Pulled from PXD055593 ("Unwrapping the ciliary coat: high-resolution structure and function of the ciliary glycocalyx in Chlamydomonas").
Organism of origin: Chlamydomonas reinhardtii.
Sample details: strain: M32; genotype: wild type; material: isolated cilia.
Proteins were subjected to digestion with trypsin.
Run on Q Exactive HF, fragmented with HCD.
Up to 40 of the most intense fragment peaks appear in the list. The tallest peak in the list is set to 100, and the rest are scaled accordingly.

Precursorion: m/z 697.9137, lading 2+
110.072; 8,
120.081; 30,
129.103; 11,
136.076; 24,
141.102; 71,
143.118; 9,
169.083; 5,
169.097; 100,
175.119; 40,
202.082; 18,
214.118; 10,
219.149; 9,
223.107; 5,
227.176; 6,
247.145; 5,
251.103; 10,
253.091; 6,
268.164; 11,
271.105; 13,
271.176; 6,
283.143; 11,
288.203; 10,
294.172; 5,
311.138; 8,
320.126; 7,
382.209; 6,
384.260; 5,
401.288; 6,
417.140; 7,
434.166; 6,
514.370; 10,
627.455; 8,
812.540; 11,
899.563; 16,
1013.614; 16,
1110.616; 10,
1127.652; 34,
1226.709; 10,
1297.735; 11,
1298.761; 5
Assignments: 175.119 = y1; 288.203 = y2; 401.288 = y3; 514.370 = y4; 627.455 = y5; 812.540 = y7; 899.563 = y8; 1013.614 = y9; 1127.652 = y10; 1226.709 = y11; 169.097 = b2; 268.164 = b3; 382.209 = b4; 271.176 = y2-17; 384.260 = y3-17; 1110.616 = y10-17; 141.102 = a2; 202.082 = int. NS; 214.118 = int. VN; 227.176 = int. LL
Best match: PAVNNSNALLLLR
Chance of being right: 99%
Alternative assignments: none close
Theoretical neutral mass: 1393.8041 Da
Precursor mass error: +6.2 ppm
Explained intensity: 67%
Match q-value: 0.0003
Observed mass: 1393.813 Da
Residues the ladder does not order: P1-A2, N7-A8